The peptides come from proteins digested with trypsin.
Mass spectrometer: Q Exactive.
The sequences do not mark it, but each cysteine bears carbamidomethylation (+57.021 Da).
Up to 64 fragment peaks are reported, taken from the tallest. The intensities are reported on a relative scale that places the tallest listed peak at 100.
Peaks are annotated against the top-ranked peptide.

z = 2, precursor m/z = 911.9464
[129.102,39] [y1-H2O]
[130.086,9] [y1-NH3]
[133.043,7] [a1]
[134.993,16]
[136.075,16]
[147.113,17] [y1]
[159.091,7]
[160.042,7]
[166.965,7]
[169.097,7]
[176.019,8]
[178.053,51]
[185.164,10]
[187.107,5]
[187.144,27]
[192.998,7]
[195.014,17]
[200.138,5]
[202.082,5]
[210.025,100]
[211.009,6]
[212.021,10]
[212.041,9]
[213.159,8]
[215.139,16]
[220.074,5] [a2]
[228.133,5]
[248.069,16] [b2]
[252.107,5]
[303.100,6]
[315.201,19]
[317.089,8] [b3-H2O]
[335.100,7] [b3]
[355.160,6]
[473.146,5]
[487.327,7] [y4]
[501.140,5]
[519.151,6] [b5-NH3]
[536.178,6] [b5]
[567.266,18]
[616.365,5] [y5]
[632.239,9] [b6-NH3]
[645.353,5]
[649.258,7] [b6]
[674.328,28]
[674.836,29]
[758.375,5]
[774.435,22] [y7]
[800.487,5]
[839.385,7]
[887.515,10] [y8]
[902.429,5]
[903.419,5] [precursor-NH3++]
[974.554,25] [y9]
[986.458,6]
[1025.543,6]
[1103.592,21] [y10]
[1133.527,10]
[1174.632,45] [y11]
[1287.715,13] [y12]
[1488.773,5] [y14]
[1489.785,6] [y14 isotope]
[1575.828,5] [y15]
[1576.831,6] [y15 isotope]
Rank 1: CSSSNLAESISAENLLK (99%)
Mods: only the fixed ones
Calculated mass: 1821.8778 Da
Precursor error: +0.2 ppm
Share of listed intensity explained: 38%
Bond coverage: 11 of 16
Precursor neutral mass: 1821.878 Da
Residues the ladder does not order: C1-S2, S4-N5, S11-A12, N14-L16